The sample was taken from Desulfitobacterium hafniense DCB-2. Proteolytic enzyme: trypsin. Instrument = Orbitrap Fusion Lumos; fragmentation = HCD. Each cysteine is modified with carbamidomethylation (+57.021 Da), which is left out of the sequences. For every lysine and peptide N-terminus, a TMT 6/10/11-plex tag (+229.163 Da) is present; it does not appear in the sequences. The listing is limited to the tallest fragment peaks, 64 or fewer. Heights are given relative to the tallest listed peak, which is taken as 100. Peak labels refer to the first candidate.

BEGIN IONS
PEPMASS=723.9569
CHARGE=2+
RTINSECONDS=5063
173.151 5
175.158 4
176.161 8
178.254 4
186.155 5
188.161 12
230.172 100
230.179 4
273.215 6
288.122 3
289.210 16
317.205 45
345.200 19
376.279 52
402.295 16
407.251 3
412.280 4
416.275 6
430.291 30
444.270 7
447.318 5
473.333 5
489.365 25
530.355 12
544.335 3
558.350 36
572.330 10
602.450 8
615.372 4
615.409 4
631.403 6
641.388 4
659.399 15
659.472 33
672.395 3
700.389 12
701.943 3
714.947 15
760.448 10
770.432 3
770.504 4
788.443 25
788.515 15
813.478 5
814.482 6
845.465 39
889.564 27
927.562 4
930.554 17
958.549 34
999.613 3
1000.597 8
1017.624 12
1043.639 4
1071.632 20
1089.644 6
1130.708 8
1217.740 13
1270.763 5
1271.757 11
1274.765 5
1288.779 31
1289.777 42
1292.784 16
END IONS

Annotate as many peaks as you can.
y1 376.279 | y2 489.365 | y3 602.450 | y4 659.472 | y5 788.515 | y6 889.564 | y7 1017.624 | y8 1130.708 | b1 317.205 | b2 430.291 | b3 558.350 | b4 659.399 | b5 788.443 | b6 845.465 | b7 958.549 | b8 1071.632 | y5-H2O 770.504 | y7-H2O 999.613 | y7-NH3 1000.597 | b2-H2O 412.280 | b4-H2O 641.388 | b5-H2O 770.432 | a1 289.210 | a2 402.295 | a3 530.355 | a4 631.403 | a5 760.448 | a7 930.554 | a8 1043.639 | precursor-H2O 2+ 714.947 | int TEG 288.122 | whole tag 230.172

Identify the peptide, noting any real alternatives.
SLQTEGLLK
Estimated probability: 99%
Other candidates: -